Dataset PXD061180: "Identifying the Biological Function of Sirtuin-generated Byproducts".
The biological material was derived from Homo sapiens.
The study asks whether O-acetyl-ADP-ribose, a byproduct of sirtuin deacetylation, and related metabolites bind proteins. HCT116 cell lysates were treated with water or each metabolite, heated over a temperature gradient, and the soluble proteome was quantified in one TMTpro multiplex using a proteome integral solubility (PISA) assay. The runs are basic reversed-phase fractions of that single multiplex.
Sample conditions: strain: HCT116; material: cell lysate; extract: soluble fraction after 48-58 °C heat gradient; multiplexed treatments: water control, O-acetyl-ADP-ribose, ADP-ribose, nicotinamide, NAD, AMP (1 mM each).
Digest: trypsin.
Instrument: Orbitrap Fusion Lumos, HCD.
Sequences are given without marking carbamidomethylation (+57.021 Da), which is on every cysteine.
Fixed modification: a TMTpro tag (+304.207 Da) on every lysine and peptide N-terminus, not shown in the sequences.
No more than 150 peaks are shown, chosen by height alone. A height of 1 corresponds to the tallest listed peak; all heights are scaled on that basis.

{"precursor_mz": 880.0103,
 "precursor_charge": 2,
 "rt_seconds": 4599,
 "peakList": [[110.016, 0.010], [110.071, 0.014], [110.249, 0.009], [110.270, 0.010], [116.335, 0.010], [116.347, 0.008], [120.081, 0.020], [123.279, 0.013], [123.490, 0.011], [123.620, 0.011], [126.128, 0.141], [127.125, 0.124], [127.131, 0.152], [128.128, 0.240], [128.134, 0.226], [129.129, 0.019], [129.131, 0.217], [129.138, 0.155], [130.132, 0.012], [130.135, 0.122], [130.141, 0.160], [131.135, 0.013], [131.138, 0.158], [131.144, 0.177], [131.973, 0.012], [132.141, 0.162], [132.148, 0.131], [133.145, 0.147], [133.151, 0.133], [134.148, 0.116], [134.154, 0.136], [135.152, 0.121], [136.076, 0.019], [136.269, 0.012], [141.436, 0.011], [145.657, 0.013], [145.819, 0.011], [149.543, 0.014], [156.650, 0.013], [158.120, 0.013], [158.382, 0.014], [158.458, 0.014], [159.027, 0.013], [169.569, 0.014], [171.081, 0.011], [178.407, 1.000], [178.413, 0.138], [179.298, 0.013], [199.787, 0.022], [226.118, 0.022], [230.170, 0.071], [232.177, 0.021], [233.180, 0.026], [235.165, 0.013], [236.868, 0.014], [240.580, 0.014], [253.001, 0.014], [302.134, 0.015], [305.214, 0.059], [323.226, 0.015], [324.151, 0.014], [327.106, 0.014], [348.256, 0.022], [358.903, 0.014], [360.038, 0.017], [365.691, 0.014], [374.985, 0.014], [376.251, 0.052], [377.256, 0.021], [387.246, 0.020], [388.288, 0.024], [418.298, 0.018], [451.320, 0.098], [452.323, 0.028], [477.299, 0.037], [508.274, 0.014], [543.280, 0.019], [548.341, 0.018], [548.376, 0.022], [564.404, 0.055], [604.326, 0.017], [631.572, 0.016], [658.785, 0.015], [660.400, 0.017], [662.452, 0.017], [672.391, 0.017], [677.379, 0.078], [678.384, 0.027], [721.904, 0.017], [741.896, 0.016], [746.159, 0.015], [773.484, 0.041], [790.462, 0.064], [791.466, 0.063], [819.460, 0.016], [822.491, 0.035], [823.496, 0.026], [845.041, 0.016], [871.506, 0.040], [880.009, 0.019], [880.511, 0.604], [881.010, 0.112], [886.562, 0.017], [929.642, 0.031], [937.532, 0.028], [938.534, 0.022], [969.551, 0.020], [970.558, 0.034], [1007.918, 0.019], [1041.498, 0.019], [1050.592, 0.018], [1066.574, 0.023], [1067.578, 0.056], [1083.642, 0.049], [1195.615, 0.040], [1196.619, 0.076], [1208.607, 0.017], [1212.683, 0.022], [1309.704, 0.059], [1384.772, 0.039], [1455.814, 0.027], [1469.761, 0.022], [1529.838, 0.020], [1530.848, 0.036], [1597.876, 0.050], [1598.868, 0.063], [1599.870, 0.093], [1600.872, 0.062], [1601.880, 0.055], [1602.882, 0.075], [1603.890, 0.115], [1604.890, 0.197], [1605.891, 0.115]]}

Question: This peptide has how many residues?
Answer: A total of 10 residues.

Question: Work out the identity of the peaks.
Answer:
imm. F: 120.081
reporter: 126.128
reporter: 127.125
reporter: 127.131
reporter: 128.128
reporter: 128.134
reporter: 129.129
reporter: 129.131
reporter: 129.138
reporter: 130.132
reporter: 130.135
reporter: 130.141
reporter: 131.135
reporter: 131.138
reporter: 131.144
reporter: 132.141
reporter: 132.148
reporter: 133.145
reporter: 133.151
reporter: 134.148
reporter: 134.154
reporter: 135.152
cleaved tag: 305.214
a(1): 348.256
b(1): 376.251
b(1) M+1: 377.256
y(1): 451.320
y(1) M+1: 452.323
b(2): 477.299
b(3): 548.341
y(2): 564.404
b(4): 677.379
b(4) M+1: 678.384
b(5): 790.462
b(5) M+1: 791.466
y(4): 822.491
y(4) M+1: 823.496
p^2: 880.009
b(6): 937.532
b(6) M+1: 938.534
y(5): 969.551
b(7): 1066.574
b(8): 1195.615

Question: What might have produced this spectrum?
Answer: ATAELFEELK
Confidence: 99%